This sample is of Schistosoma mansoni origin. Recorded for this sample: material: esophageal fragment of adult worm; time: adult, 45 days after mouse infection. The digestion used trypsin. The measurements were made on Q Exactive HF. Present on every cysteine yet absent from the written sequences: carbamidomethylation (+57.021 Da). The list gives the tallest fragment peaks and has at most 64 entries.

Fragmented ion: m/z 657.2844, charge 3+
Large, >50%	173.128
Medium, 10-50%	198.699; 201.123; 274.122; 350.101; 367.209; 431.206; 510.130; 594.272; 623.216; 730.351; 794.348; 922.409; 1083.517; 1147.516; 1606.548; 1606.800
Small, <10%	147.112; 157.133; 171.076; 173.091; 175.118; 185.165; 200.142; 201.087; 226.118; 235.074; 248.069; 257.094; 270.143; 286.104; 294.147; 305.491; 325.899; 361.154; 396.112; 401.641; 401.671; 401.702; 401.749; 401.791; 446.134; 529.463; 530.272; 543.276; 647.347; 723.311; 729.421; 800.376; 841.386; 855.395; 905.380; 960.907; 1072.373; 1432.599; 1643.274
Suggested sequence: TVLCSM(ox)DPQQAEYHM(ox)K, 99%
Monoisotopic mass: 1968.8380 Da
Mass error: -3.3 ppm
Species: Schistosoma mansoni
Measured neutral mass: 1968.831 Da
Residues the ladder does not order: T1-V2, L3-D7, P8-Q9
What each peak is: 147.112 y1, 294.147 y2, 431.206 y3, 594.272 y4, 723.311 y5, 794.348 y6, 922.409 y7, 1147.516 y9, 201.123 b2, 367.209 y3-CH4SO, 530.272 y4-CH4SO, 730.351 y6-CH4SO, 905.380 y7-NH3, 1083.517 y9-CH4SO, 173.128 a2, 173.091 internal-AE-CO, 201.087 internal-AE, 226.118 internal-PQ, 235.074 internal-SM(ox), 248.069 internal-CS, 274.122 internal-LC, 350.101 internal-SM(ox)D, 361.154 internal-LCS, 510.130 internal-CSM(ox)D